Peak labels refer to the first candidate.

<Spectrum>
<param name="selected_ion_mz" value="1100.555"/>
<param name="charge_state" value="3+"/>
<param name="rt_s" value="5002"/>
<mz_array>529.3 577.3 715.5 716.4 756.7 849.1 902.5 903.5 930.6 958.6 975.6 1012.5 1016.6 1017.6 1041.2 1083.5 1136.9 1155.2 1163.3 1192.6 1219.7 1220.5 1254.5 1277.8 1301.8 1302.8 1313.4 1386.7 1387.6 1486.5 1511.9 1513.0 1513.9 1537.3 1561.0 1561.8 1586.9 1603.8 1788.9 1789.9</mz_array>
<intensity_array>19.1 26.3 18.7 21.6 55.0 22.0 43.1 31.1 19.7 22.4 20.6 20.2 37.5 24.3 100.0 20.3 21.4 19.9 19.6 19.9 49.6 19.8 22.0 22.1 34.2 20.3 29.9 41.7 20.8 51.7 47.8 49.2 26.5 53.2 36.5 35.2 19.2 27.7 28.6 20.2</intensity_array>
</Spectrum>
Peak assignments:
577.3: y5
902.5: y8 +PDI
1513.0: y14
1012.5: y18^2
1041.2: y19^2 +G
1163.3: y21^2 +ML
1386.7: y25^2
1486.5: y27^2 +AE
529.3: b5
975.6: b9
958.6: b9-17
1219.7: b11 or y22^2
903.5: y8 isotope
1513.9: y14 isotope
Top hit: NLTAEFADLMLGYYGKPIGDLN(deam)PDIVEMAK - long shot
Measured neutral mass: 3298.643 Da

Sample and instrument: The analysed material came from Cutibacterium granulosum DSM 20700. The digest was prepared with trypsin. Measured on Orbitrap Fusion Lumos (CID). Expect fragment mass errors of up to 0.5 m/z.